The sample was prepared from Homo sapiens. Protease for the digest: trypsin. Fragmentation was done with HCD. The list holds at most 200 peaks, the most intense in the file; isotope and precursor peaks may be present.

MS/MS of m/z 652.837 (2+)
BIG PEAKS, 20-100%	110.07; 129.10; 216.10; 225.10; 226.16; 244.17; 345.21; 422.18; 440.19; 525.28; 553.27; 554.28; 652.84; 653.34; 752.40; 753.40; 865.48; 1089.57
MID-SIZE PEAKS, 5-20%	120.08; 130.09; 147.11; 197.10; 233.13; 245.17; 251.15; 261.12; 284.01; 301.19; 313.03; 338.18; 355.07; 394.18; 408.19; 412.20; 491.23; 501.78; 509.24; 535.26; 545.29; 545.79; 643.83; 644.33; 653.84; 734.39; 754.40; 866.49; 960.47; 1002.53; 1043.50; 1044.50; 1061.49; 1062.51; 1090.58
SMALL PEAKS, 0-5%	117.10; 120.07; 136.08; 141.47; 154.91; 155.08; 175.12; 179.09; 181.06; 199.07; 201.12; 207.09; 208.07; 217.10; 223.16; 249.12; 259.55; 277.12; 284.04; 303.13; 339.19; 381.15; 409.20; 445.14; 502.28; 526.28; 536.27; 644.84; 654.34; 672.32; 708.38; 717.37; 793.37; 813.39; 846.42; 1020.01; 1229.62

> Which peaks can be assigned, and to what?
147.11 y1 | 244.17 y2 | 345.21 y3 | 752.40 y6 | 865.48 y7 | 1002.53 y8 | 501.78 y8++ | 1089.57 y9 | 545.29 y9++ | 216.10 b2 | 303.13 b3 | 440.19 b4 | 553.27 b5 | 813.39 b7 | 960.47 b8 | 129.10 y1-H2O | 130.09 y1-NH3 | 226.16 y2-H2O | 734.39 y6-H2O | 199.07 b2-NH3 | 422.18 b4-H2O | 535.26 b5-H2O | 1043.50 b9-H2O | 412.20 a4 | 525.28 a5 | 643.83 precursor-H2O++ | 652.84 precursor++ | 197.10 internal SH-CO | 207.09 internal SH-H2O | 223.16 internal HL-CO | 225.10 internal SH | 233.13 internal PY-CO | 249.12 internal FT | 251.15 internal HL | 261.12 internal PY | 338.18 internal SHL | 408.19 internal PYF | 509.24 internal PYFT | 110.07 imm. H | 120.08 imm. F | 136.08 imm. Y | 217.10 b2 M+1 | 245.17 y2 M+1 | 339.19 internal SHL M+1 | 502.28 y8++ M+1 | 526.28 a5 M+1 | 536.27 b5-H2O M+1 | 545.79 y9++ M+1 | 554.28 b5 M+1 | 653.34 precursor++ M+1 | 653.84 precursor++ M+2 | 654.34 precursor++ M+3 | 753.40 y6 M+1 | 866.49 y7 M+1 | 1044.50 b9-H2O M+1 | 1090.58 y9 M+1

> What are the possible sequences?
1. SQSHLPYFTPK, high, 99%

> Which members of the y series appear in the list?
y1, y2, y3, y6, y7, y8 and y9.

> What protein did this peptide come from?
Pleckstrin homology domain-containing family A member 1 (PLEKHA1, Q9HB21), residues 175 to 185.

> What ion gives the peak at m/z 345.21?
What appears at m/z 345.21 is y3, namely the last 3 residues (TPK), charge 1+.